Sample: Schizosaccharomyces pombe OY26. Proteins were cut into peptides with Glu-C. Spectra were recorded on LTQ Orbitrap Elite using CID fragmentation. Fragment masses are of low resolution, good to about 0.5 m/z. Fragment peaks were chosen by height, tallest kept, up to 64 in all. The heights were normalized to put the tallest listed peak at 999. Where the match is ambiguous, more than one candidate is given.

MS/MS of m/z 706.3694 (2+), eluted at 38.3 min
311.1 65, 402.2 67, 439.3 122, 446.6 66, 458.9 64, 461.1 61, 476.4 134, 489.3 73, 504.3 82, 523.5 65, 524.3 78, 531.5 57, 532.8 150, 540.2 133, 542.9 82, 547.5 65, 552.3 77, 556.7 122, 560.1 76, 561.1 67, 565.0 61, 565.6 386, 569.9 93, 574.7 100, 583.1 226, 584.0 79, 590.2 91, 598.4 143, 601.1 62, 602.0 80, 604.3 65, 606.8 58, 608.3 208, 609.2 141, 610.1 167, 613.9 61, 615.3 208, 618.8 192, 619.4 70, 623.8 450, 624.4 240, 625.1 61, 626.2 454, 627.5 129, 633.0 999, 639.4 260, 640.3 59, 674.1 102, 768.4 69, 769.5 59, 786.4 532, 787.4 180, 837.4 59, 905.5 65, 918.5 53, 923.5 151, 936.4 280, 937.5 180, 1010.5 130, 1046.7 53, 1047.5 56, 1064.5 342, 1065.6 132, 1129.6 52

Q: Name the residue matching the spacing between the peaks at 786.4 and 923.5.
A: The difference is 137.1, which corresponds to histidine (H), residue mass 137.1.

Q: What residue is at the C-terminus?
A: Glutamate (E).

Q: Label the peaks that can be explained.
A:
476.4 y_4
786.4 y_7 +PNV
923.5 y_8 +H
1010.5 y_9 +S
569.9 y_10^2+ +K
402.2 b_3 +WSK
489.3 b_4 +S
626.2 b_5 +H
837.4 b_7 +PN
936.4 b_8 +V
1064.5 b_9 +K
532.8 b_9^2+
633.0 b_11^2+ +TV
768.4 y_7-18
905.5 y_8-18
608.3 b_5-18
918.5 b_8-18
1047.5 b_9-17
787.4 y_7 isotope
937.5 b_8 isotope
1065.6 b_9 isotope

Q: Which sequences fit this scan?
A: {"WSKSHPNVKTVE": 0.99}

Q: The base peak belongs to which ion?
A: The peak at m/z 633.0 belongs to b_11^2+, i.e. the first 11 residues (WSKSHPNVKTV), charge 2+.

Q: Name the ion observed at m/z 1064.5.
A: At m/z 1064.5 the ion is b_9, which denotes the first 9 residues (WSKSHPNVK), charge 1+.

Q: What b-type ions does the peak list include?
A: b3, b4, b5, b7, b8, b9 and b11.